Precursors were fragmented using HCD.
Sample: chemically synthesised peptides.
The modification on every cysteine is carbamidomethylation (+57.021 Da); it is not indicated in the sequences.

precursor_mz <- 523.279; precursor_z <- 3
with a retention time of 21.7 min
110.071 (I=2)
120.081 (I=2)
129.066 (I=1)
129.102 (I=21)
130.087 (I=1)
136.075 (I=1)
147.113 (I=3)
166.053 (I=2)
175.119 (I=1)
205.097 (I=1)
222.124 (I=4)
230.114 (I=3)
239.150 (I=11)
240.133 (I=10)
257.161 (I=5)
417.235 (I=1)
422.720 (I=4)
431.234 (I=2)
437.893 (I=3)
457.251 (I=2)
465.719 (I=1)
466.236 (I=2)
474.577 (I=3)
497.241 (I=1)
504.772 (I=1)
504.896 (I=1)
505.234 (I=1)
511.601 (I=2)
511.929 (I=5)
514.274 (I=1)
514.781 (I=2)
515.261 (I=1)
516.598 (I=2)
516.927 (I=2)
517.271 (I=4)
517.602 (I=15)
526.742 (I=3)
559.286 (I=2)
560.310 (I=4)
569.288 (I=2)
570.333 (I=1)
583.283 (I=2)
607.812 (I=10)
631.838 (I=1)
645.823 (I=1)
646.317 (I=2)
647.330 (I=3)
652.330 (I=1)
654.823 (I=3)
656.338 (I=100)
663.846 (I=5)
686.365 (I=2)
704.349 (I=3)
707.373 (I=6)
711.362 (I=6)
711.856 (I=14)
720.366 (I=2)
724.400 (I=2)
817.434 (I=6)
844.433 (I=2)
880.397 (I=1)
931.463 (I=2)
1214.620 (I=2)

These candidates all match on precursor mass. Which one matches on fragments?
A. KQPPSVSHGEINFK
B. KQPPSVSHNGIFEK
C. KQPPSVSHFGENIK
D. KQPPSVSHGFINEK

KQPPSVSHFGENIK, labeled C. Tally of matched b and y ions: 15 for A, 15 for B, 18 for C and 15 for D.

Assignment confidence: 99%
Peaks accounted for: 110.07 immonium H | 120.08 b2-H2O++ | 129.10 y1-H2O | 130.09 y1-NH3 | 147.11 y1 | 205.10 int FG | 239.15 b2-H2O | 240.13 b2-NH3 | 257.16 b2 | 422.72 y7++ | 431.23 b8++ | 437.89 y12+++ | 466.24 y8++ | 504.77 b9++ | 517.27 precursor-H2O+++ | 517.60 precursor-NH3+++ | 559.29 y10++ | 560.31 y5 | 607.81 y11++ | 647.33 y12-H2O++ | 654.82 b12++ | 656.34 y12++ | 707.37 y6 | 711.36 b13++ | 711.86 y13-NH3++ | 720.37 y13++ | 724.40 b7 | 844.43 y7 | 931.46 y8 | 1214.62 y11